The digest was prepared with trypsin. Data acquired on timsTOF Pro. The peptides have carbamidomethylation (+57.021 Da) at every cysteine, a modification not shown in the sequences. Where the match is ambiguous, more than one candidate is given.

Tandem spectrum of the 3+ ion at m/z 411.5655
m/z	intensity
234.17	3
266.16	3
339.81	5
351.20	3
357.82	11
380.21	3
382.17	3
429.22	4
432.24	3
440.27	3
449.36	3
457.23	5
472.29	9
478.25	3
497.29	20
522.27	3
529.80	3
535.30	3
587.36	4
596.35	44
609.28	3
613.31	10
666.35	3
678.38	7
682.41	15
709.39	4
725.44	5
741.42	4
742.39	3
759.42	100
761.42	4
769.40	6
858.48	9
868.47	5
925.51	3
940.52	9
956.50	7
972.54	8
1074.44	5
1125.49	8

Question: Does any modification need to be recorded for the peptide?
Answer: No, nothing to report.

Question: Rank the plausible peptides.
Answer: FLNVYVGHGVK (0.99)

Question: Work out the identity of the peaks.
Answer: 759.42 is y7, 596.35 is y6, 497.29 is y5, 858.48 is y8, 457.23 is b8-NH3++, 742.39 is y7-NH3, 440.27 is y4, 380.21 is y7++

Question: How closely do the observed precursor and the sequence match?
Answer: With a calculated m/z of 411.5644, the error comes to +2.7 ppm.

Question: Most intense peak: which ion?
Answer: The identity of the m/z 759.42 peak is y7: the last 7 residues (YVGHGVK), charge 1+.

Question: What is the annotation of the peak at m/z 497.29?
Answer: m/z 497.29 is y5: the last 5 residues (GHGVK), charge 1+.